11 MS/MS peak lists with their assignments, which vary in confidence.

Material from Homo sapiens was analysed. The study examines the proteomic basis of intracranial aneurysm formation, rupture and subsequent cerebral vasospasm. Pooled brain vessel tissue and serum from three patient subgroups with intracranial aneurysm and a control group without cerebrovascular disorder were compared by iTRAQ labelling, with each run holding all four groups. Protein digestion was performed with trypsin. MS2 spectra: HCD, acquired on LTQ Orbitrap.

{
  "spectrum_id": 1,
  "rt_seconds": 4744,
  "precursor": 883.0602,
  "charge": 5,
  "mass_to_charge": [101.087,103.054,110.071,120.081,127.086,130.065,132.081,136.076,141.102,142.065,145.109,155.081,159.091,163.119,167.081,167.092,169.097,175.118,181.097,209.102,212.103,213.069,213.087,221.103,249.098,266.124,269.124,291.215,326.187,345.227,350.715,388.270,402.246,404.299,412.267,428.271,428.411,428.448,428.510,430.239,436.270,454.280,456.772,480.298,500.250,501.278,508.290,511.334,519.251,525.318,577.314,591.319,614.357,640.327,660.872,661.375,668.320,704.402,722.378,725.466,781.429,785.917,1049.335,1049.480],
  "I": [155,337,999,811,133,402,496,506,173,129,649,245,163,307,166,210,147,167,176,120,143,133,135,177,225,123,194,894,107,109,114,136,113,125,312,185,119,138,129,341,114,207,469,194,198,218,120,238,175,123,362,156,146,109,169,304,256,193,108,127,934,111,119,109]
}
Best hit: (itraq4)-VTYC(cam)PTEPGNYIINIK(itraq4)FADQHVPGSPFSVK(itraq4)VTGEGR with an M+1 precursor
Confidence: 30%
Other candidates: (itraq4)-VTYC(cam)PTEPGNYIIN(deam)IK(itraq4)FADQHVPGSPFSVK(itraq4)VTGEGR (prob. 30%); (itraq4)-VTYC(cam)PTEPGN(deam)YIINIK(itraq4)FADQHVPGSPFSVK(itraq4)VTGEGR (prob. 20%); (itraq4)-VTYC(cam)PTEPGNYIINIK(itraq4)FADQ(deam)HVPGSPFSVK(itraq4)VTGEGR (prob. 10%)
Observed mass: 4410.265 Da (M+1 peak)
Assignments for the leading candidate: Imm-H 110.071 | Imm-F 120.081 | Imm-Y 136.076 | tag ion 145.109 | y1 175.118 | y3²⁺ 181.097 | internal PGN 269.124 | b2 345.227 | a3 480.298 | b3 508.290 | y5 519.251 | a4 640.327 | y11²⁺ 660.872 | y11²⁺ M+1 661.375 | b4 668.320 | y12²⁺ 704.402 | y14²⁺ 781.429

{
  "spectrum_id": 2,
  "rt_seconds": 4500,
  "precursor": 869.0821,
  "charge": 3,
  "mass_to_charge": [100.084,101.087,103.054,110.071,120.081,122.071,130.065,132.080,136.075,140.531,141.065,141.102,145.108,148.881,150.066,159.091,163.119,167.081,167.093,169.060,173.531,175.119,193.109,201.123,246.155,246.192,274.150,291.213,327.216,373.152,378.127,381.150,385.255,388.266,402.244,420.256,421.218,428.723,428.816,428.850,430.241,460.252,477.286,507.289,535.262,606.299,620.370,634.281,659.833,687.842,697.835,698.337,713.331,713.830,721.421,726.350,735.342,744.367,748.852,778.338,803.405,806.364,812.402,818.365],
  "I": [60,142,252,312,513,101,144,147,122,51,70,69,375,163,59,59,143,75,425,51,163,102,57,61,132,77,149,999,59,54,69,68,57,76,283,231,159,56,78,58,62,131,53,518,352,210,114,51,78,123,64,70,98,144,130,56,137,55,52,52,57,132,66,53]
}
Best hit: (itraq4)-EFNAETFTFH(cam)ADIC(cam)TLSEK(itraq4)
Confidence: 75%
Other candidates: anything else (prob. 25%)
Observed mass: 2604.224 Da
Assignments: Imm-H 110.071 | Imm-F 120.081 | tag ion 145.108 | internal LS 201.123 | a1 246.155 | b1 274.150 | y1 291.213 | internal H(cam)AD 381.150 | y2-H2O 402.244 | y2 420.256 | b2 421.218 | y3 507.289 | b3 535.262 | b4 606.299 | y4 620.370 | y10²⁺ 687.842 | b10²⁺ 713.331 | b10²⁺ M+1 713.830 | y5 721.421 | b5 735.342 | b11²⁺ 748.852 | b12²⁺ 806.364

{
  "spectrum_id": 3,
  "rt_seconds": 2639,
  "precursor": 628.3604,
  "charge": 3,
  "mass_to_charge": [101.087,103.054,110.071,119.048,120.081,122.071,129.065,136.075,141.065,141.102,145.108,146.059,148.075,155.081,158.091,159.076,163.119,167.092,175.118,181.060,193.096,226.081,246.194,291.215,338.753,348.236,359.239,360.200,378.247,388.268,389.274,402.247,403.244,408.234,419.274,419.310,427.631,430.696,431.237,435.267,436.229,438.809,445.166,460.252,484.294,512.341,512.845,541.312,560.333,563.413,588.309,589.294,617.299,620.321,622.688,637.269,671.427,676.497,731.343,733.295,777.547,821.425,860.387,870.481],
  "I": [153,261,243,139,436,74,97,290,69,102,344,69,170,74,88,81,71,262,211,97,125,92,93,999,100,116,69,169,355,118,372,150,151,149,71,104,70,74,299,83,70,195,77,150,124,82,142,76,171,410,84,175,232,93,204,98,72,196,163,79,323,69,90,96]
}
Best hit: (itraq4)-TNAE(cam)NEFVTIK(itraq4)K(itraq4)
Confidence: 90%
Other candidates: none close
Precursor error: +3.6 ppm
Matched intensity: 45%
Observed mass: 1882.059 Da
Assignments: Imm-F 120.081 | tag ion 145.108 | y1 291.215 | y3²⁺ 338.753 | b2 360.200 | y4²⁺ 389.274 | a3 403.244 | b3 431.237 | y5²⁺ 438.809 | y6²⁺ 512.341 | y2 563.413 | b4 617.299 | parent-NH3³⁺ 622.688 | y3 676.497 | b5 731.343 | y4 777.547 | b6 860.387

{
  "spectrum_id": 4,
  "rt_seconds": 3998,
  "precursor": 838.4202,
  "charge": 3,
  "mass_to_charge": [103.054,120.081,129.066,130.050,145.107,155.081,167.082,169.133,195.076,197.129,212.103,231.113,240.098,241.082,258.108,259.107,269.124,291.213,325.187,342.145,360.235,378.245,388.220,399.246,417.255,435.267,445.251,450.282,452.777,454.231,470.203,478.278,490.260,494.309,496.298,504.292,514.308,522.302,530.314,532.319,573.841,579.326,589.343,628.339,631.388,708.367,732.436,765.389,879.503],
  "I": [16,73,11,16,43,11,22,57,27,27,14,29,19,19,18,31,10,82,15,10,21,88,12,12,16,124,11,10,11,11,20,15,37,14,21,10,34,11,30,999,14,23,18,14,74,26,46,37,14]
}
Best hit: (itraq4)-ITYGE(cam)TGGNSPVQEFTVPGSK(itraq4)
Confidence: 20%
Other candidates: (itraq4)-ITYGETGGNSPVQE(cam)FTVPGSK(itraq4) (prob. 15%); anything else (prob. 65%)
Observed mass: 2512.239 Da
Assignments for the leading candidate: Imm-F 120.081 | internal PG 155.081 | internal PV-CO 169.133 | internal PV 197.129 | internal QE-H2O 240.098 | internal QE 258.108 | y1 291.213 | internal PVQ 325.187 | y2-H2O 360.235 | y2 378.245 | y3-H2O 417.255 | y3 435.267 | internal PVQE 454.231 | a3 494.309 | b3-H2O 504.292 | y4-H2O 514.308 | b3 522.302 | y4 532.319 | b4 579.326 | y5 631.388 | y6 732.436 | b5 765.389 | y7 879.503

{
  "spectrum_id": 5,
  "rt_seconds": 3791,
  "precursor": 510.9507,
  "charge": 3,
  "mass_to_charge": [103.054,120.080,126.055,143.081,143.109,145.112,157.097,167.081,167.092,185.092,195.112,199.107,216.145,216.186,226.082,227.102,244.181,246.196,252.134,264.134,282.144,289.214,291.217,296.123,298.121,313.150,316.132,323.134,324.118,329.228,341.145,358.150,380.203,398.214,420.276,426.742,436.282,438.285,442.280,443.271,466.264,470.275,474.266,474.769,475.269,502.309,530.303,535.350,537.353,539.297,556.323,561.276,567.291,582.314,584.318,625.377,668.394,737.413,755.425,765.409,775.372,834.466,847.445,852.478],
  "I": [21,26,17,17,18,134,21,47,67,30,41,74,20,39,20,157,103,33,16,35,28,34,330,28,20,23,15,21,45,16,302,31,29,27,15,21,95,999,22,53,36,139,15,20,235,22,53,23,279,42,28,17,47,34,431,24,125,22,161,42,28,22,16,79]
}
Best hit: (itraq4)-VPENP(ox)PS(-h2o)MVFK(itraq4)
Confidence: 80%
Other candidates: (itraq4)-VPENPP(ox)S(-h2o)MVFK(itraq4) (prob. 10%)
Observed mass: 1529.830 Da
Assignments for the leading candidate: Imm-F 120.080 | internal PS(-h2o) 167.081 | internal PE-CO 199.107 | a1 216.186 | internal PE 227.102 | b1 244.181 | y1 291.217 | internal PS(-h2o)M 298.121 | internal PEN-H2O 323.134 | internal PEN 341.145 | y2-H2O 420.276 | y2 438.285 | a3 442.280 | b3 470.275 | y7²⁺ 474.266 | y3 537.353 | a4 556.323 | b4-NH3 567.291 | b4 584.318 | y4 668.394 | y5 737.413 | y6 834.466

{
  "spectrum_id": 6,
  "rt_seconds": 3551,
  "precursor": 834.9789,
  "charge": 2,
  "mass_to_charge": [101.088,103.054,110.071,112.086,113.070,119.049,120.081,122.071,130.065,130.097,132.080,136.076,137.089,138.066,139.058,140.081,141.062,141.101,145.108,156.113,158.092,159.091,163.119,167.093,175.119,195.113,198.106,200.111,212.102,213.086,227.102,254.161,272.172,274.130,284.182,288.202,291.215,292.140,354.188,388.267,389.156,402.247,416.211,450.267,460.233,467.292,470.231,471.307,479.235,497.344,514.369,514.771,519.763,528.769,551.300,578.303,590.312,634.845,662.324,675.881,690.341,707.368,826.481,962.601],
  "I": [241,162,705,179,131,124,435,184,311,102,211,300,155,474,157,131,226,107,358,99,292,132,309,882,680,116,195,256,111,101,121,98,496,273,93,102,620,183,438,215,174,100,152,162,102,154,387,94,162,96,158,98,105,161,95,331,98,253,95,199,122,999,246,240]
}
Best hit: (itraq4)-RH(cam)PDYSVVLLLR
Confidence: 70%
Other candidates: anything else (prob. 30%)
Observed mass: 1667.943 Da
Assignments: Imm-H 110.071 | Imm-R-NH3 112.086 | Imm-Y 136.076 | tag ion 145.108 | y1-NH3 158.092 | y1 175.119 | y2 288.202 | a2 467.292 | b6-H2O²⁺ 470.231 | b6²⁺ 479.235 | y4-NH3 497.344 | y4 514.369 | b7-H2O²⁺ 519.763 | b7²⁺ 528.769 | b8²⁺ 578.303 | b9²⁺ 634.845 | y11-H2O²⁺ 675.881 | b4-NH3 690.341 | b4 707.368 | y8 962.601

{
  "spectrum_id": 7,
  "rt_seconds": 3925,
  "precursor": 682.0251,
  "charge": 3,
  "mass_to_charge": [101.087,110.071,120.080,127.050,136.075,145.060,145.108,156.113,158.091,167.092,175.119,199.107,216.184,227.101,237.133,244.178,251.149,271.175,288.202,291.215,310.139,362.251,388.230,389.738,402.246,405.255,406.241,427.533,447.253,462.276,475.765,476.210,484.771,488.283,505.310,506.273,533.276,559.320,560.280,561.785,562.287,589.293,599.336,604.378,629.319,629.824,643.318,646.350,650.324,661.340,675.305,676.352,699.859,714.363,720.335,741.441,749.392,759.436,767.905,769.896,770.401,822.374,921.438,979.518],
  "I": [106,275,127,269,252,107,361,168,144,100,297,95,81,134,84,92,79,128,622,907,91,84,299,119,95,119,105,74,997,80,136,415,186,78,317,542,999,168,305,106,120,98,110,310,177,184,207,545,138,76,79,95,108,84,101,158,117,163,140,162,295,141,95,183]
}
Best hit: (itraq4)-VFDK(itraq4)DGN(deam)GYISAAELR
Confidence: 99%
Other candidates: none close
Precursor error: +0.9 ppm
Matched intensity: 59%
Observed mass: 2043.053 Da
Assignments: Imm-F 120.080 | Imm-Y 136.075 | tag ion 145.108 | y1-NH3 158.091 | y1 175.119 | a1 216.184 | b1 244.178 | y2-NH3 271.175 | y2 288.202 | internal DK(itraq4) 388.230 | b4²⁺ 389.738 | b5²⁺ 447.253 | b6²⁺ 475.765 | y4 488.283 | b3 506.273 | b7²⁺ 533.276 | y5 559.320 | internal DK(itraq4)DG 560.280 | b8²⁺ 561.785 | b8²⁺ M+1 562.287 | y6-NH3 629.319 | b9²⁺ 643.318 | y6 646.350 | internal FDK(itraq4)D 650.324 | parent-NH3³⁺ 676.352 | b10²⁺ 699.859 | y7 759.436 | y13²⁺ 769.896 | y13²⁺ M+1 770.401 | y9 979.518

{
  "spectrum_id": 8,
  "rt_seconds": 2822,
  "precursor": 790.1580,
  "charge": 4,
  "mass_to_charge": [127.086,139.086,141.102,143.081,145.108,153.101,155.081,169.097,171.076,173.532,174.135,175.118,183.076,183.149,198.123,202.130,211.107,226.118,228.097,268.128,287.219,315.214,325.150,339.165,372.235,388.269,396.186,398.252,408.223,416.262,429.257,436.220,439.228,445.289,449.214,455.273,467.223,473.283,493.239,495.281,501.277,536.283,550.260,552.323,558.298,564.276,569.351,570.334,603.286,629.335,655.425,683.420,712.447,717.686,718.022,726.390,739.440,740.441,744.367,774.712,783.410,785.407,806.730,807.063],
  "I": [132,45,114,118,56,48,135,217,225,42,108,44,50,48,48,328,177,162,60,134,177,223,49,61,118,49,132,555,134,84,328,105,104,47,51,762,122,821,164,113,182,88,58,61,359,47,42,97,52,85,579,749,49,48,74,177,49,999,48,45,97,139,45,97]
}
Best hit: (itraq4)-GLTGPIGPP(ox)GPAGAP(ox)GDK(itraq4)GESGPSGPAGPTGAR
Confidence: 30%
Other candidates: anything else (prob. 70%)
Observed mass: 3156.603 Da
Assignments: internal GP-CO 127.086 | internal PA-CO 141.102 | internal P(ox)G-CO 143.081 | tag ion 145.108 | internal GP 155.081 | internal PA 169.097 | internal P(ox)G 171.076 | a1 174.135 | y1 175.118 | b1 202.130 | internal PP(ox) 211.107 | internal GPA 226.118 | internal GPP(ox) 268.128 | a2 287.219 | b2 315.214 | internal GPP(ox)G 325.150 | internal P(ox)GPA 339.165 | a3 388.269 | internal P(ox)GPAG 396.186 | b3-H2O 398.252 | b3 416.262 | internal PP(ox)GPA 436.220 | a4 445.289 | b4-H2O 455.273 | internal P(ox)GPAGA 467.223 | b4 473.283 | internal PP(ox)GPAG 493.239 | y5 501.277 | b5-H2O 552.323 | y6 558.298 | b5 570.334 | y7 629.335 | a6 655.425 | b6 683.420 | a7 712.447 | y23³⁺ 717.686 | y23³⁺ M+1 718.022 | y8 726.390 | b7 740.441 | internal P(ox)GDK(itraq4)GE 744.367 | y9 783.410 | y16²⁺ 785.407 | y26³⁺ 806.730 | y26³⁺ M+1 807.063

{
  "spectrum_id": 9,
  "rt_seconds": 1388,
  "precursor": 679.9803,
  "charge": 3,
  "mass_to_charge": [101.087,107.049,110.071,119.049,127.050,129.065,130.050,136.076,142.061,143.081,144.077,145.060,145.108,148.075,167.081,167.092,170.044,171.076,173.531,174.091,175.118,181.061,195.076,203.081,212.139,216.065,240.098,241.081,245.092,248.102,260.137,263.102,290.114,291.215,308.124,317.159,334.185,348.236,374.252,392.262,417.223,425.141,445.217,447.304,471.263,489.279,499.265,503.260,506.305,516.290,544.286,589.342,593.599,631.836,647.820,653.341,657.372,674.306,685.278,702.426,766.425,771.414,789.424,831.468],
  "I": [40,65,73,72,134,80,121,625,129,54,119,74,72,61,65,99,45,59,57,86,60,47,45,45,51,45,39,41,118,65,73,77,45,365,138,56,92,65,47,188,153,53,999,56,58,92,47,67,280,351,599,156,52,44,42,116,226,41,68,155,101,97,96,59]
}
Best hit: (itraq4)-DGQVINETSQHH(cam)DDLE
Confidence: 30%
Other candidates: anything else (prob. 70%)
Observed mass: 2036.919 Da
Assignments: Imm-H 110.071 | y1-H2O 130.050 | tag ion 145.108 | b1 260.137 | b2 317.159 | a3 417.223 | internal H(cam)DD 425.141 | b3 445.217 | a4 516.290 | b4 544.286 | b5 657.372 | parent-NH3³⁺ 674.306 | y5 685.278 | b6 771.414

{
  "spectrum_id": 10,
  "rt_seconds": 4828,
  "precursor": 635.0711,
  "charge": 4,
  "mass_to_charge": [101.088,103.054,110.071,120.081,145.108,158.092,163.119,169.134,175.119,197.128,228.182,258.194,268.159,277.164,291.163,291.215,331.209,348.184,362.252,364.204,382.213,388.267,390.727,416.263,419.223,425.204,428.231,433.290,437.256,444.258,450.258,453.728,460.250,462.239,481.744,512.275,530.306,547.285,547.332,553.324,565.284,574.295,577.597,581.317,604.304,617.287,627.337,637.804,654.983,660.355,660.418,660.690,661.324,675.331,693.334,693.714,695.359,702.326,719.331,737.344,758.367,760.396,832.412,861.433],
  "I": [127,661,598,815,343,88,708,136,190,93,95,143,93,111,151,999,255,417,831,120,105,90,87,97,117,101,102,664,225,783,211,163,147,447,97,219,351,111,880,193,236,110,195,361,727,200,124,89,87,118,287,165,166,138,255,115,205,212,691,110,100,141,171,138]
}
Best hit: (itraq4)-LGEHNIDVLEGNEQFINAAK(itraq4) with a potassium ion in place of a proton (+37.956 Da); the site is not settled
Confidence: 90%
Other candidates: none close
Observed mass: 2536.255 Da
Assignments: Imm-H 110.071 | Imm-F 120.081 | tag ion 145.108 | b1 258.194 | b4²⁺ 291.163 | y1 291.215 | b5²⁺ 348.184 | y2 362.252 | a3 416.263 | y3 433.290 | b3 444.258 | b7-NH3²⁺ 453.728 | b7²⁺ 462.239 | y4-NH3 530.306 | y4 547.332 | a4 553.324 | b4 581.317 | y5 660.418 | b5 695.359 | b12²⁺ 737.344 | y12²⁺ 758.367

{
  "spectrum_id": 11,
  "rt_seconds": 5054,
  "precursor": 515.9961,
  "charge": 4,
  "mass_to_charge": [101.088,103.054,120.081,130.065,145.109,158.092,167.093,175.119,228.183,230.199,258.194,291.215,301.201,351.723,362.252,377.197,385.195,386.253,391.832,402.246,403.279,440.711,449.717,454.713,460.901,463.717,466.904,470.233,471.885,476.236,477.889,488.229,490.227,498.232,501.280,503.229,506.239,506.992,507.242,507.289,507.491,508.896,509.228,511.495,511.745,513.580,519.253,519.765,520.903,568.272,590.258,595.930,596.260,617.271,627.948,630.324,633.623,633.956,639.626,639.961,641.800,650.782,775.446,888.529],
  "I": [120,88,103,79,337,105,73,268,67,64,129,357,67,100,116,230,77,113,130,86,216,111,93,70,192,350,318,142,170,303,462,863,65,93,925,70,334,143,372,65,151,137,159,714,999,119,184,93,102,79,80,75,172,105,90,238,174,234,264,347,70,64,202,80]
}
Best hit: (itraq4)-LQDEIQNMK(itraq4)EEMAR + a calcium ion in place of two protons (+37.947 Da) (site open)
Confidence: 90%
Other candidates: none close
Observed mass: 2059.955 Da
Assignments: tag ion 145.109 | y1-NH3 158.092 | y1 175.119 | a1 230.199 | b1 258.194 | y3 377.197 | b2 386.253 | y10³⁺ 477.889 | y4-H2O 488.229 | b3 501.280 | y4 506.239 | parent-H2O⁴⁺ 511.495 | parent-NH3⁴⁺ 511.745 | y11³⁺ 520.903 | b4 630.324 | y9-H2O²⁺ 650.782